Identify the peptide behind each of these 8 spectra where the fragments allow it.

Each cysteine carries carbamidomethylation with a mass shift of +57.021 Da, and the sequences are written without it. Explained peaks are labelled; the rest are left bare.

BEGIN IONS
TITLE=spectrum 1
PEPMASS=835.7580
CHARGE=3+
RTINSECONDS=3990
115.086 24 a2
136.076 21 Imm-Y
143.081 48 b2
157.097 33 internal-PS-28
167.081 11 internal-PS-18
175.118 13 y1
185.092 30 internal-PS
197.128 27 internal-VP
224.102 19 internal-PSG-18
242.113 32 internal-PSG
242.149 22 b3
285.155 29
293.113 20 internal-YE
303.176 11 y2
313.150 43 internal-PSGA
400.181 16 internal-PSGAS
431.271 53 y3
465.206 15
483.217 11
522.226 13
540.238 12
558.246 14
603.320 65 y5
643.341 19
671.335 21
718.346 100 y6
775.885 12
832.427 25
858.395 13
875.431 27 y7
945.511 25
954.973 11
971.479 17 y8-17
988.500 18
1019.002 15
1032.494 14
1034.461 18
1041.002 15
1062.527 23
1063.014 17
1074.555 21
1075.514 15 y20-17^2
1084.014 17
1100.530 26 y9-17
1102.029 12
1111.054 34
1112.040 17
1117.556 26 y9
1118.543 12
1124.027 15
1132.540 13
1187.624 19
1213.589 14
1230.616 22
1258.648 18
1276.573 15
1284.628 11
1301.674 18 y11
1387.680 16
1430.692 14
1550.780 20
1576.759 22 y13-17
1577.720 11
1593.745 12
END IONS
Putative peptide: AAVPSGASTGIYEALELR(+0.98)DGDKQR [99%]
Backbone bonds with an ion: 10 of 23
Species: Homo sapiens

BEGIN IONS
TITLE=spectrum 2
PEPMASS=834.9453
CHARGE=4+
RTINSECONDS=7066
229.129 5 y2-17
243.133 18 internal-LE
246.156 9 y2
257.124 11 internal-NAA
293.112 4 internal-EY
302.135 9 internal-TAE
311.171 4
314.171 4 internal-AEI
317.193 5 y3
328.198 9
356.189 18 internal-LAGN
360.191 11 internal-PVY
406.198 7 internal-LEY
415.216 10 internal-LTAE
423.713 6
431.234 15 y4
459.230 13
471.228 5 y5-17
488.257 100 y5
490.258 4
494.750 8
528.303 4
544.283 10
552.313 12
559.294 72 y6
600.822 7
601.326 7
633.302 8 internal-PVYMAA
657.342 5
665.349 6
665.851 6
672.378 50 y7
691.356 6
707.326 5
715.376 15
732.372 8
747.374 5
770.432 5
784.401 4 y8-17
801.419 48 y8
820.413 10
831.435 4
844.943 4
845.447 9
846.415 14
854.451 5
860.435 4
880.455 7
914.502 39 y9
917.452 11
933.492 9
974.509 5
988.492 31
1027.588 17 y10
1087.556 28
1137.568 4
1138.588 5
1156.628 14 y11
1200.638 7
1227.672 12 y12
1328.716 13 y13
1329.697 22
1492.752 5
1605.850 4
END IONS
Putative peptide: (+42.01)-YRIGVGAPVYMAAVLEYLTAEILELAGNAAR [90%]
Backbone bonds with an ion: 12 of 30
Species: Homo sapiens

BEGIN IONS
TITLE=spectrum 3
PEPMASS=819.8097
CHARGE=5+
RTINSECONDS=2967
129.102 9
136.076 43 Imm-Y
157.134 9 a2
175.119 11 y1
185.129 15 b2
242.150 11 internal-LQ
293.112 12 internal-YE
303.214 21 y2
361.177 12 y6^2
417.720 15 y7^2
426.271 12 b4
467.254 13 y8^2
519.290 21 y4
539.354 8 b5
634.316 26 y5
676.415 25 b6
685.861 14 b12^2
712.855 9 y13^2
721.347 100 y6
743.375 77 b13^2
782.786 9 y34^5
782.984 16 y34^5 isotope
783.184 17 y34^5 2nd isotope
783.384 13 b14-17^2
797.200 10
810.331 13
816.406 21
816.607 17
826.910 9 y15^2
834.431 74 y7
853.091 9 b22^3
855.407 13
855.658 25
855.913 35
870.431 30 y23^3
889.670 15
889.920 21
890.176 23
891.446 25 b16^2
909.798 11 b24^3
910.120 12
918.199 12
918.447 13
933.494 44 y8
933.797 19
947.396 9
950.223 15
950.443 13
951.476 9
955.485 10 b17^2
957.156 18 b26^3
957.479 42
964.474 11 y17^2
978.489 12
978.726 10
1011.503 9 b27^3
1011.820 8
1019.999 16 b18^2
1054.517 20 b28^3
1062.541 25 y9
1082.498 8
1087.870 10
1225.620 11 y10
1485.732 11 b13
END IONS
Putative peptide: LALQLHPDRNPDDPQAQEKFQDLGAAYEVLSDSEKR with an M+1 precursor [90%]
Backbone bonds with an ion: 23 of 35
Species: Homo sapiens

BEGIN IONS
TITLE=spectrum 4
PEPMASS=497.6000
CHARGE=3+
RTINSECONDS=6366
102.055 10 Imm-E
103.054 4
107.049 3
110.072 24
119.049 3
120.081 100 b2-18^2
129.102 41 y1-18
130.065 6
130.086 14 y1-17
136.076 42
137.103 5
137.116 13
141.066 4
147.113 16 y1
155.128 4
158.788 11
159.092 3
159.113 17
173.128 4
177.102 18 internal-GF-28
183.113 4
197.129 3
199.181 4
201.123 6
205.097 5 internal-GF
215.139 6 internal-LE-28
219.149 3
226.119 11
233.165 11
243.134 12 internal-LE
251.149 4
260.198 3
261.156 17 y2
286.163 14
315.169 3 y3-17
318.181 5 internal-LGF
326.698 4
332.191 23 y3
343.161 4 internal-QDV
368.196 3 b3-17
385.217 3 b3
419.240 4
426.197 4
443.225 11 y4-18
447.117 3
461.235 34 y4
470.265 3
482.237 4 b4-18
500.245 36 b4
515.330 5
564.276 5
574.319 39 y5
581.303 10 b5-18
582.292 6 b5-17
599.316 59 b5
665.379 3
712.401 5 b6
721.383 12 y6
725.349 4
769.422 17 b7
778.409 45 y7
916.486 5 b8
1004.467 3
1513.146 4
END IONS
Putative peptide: KQQDVLGFLEANK with an M+1 precursor [90%]
Backbone bonds with an ion: 10 of 12
Species: Homo sapiens

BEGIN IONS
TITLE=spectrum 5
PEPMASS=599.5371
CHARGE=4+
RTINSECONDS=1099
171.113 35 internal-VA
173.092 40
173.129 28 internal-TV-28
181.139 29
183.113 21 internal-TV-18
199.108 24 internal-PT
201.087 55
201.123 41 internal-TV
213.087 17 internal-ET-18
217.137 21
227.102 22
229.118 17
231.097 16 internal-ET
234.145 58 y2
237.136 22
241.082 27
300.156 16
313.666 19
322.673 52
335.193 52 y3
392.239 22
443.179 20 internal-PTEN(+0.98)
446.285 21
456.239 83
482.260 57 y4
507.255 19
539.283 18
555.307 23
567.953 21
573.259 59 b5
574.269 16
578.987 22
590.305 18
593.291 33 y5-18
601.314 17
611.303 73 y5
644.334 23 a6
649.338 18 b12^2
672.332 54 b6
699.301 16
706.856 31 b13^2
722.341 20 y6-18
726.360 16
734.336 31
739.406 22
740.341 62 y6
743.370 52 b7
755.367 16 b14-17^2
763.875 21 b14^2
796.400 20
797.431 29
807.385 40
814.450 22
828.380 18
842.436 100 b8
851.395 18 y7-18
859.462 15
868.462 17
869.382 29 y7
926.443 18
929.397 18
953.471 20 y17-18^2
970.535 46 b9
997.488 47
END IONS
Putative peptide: ADRETVAVKPTEN(+0.98)NEEEFTSK [85%]; else ADRETVAVKPTENN(+0.98)EEEFTSK [15%]
These differ only in where the modification sits.
Backbone bonds with an ion: 13 of 20
Species: Homo sapiens

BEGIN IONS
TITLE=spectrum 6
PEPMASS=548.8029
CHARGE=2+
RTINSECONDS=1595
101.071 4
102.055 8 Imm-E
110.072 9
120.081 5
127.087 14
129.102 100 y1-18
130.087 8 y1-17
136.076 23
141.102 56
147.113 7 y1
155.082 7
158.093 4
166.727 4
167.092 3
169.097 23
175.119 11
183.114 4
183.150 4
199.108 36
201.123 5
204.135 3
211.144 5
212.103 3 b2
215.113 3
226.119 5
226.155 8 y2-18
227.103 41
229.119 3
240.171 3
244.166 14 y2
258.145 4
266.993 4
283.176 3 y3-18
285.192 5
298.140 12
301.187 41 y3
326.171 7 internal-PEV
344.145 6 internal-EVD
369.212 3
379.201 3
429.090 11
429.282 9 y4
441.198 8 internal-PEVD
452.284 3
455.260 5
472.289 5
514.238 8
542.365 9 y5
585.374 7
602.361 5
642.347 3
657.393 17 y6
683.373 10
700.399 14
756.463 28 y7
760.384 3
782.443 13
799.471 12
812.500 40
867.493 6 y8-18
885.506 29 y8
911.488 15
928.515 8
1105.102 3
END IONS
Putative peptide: (+43.01)-APEVDIKGPK [60%]; else APEVDIK(+43.01)GPK [40%]
These differ only in where the modification sits.
Species: Homo sapiens

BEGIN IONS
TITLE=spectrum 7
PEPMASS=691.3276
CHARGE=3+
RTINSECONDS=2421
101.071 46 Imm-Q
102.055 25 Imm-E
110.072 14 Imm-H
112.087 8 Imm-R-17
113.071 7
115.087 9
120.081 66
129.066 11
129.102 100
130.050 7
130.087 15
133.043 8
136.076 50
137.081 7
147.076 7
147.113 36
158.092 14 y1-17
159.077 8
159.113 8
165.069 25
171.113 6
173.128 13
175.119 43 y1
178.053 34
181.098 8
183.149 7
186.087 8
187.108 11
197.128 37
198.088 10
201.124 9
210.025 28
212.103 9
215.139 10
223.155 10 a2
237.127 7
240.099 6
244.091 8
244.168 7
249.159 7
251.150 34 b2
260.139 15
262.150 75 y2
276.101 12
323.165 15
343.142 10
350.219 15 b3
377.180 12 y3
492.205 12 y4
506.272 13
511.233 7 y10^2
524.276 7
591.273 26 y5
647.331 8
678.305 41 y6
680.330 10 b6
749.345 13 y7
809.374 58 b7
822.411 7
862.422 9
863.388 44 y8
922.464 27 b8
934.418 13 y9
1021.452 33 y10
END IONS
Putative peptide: IHVSDQELQSANASVDDSR with an M+1 precursor [90%]
Backbone bonds with an ion: 15 of 18
Species: Homo sapiens

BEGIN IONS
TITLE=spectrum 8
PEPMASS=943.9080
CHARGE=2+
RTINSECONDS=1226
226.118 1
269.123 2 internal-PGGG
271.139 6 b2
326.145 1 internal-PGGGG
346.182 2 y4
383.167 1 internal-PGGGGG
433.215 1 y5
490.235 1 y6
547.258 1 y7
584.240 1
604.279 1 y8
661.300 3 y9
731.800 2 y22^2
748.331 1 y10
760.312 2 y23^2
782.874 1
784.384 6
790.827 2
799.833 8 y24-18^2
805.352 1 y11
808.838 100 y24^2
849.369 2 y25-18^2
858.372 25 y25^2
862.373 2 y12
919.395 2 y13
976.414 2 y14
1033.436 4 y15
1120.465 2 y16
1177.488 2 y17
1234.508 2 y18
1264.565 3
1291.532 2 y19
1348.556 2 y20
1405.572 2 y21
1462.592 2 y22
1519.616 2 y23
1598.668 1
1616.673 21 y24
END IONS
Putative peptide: (+43.01)-QVPGGGGGGGSGGGGGSGGGGSGGGR [99%]
Backbone bonds with an ion: 22 of 25
Species: Homo sapiens

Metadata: Biological source: Homo sapiens. The protease here was trypsin. Fragmentation technique: HCD.